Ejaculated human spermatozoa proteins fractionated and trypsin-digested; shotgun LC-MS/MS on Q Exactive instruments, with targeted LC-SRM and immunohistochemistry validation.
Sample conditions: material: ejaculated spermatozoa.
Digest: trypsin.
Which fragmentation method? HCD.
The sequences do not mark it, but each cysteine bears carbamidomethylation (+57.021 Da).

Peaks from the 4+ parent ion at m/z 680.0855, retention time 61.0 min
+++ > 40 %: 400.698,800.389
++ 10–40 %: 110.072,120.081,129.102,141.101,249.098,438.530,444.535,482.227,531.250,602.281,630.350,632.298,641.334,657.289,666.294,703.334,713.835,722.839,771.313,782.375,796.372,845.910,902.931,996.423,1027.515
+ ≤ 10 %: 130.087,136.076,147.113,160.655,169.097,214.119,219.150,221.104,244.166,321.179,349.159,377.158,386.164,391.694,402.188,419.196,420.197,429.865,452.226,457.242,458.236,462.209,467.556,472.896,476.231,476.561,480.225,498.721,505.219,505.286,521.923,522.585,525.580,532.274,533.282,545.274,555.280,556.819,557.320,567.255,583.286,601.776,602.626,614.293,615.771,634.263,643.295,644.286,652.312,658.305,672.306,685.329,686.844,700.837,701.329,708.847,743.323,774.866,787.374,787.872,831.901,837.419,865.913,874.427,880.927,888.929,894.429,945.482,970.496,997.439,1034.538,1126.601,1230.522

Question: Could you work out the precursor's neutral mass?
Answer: Neutral mass = 4 × (m/z − 1.00728) = 2716.313 Da.

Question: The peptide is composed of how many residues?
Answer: Length: 26 residues.

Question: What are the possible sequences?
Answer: [Gln->pyro-Glu]-QHQGAEHPQPHTLFVGGLPASSHSSK
Chance of being right: 0.99

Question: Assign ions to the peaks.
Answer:
147.113  y(1)
321.179  y(3)
458.236  y(4)
545.274  y(5)
632.298  y(6)
703.334  y(7)
800.389  y(8)
400.698  y(8)^2+
457.242  y(9)^2+
970.496  y(10)
1027.515  y(11)
1126.601  y(12)
249.098  b(2)
377.158  b(3)
505.219  b(5)
634.263  b(6)
771.313  b(7)
386.164  b(7)^2+
996.423  b(9)
498.721  b(9)^2+
1230.522  b(11)
615.771  b(11)^2+
666.294  b(12)^2+
444.535  b(12)^3+
722.839  b(13)^2+
482.227  b(13)^3+
796.372  b(14)^2+
531.250  b(14)^3+
845.910  b(15)^2+
874.427  b(16)^2+
583.286  b(16)^3+
902.931  b(17)^2+
602.281  b(17)^3+
129.102  y(1)-H2O
130.087  y(1)-NH3
614.293  y(6)-H2O
685.329  y(7)-H2O
782.375  y(8)-H2O
391.694  y(8)-H2O^2+
555.280  y(12)-NH3^2+
657.289  b(12)-H2O^2+
713.835  b(13)-H2O^2+
787.374  b(14)-H2O^2+
787.872  b(14)-NH3^2+
865.913  b(16)-NH3^2+
894.429  b(17)-NH3^2+
221.104  a(2)
349.159  a(3)
743.323  a(7)
141.101  PA-CO internal
169.097  PA internal
214.119  VGG internal
567.255  PASSHS internal
110.072  imm. H
120.081  imm. F

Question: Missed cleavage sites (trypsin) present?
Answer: Missed sites: 0.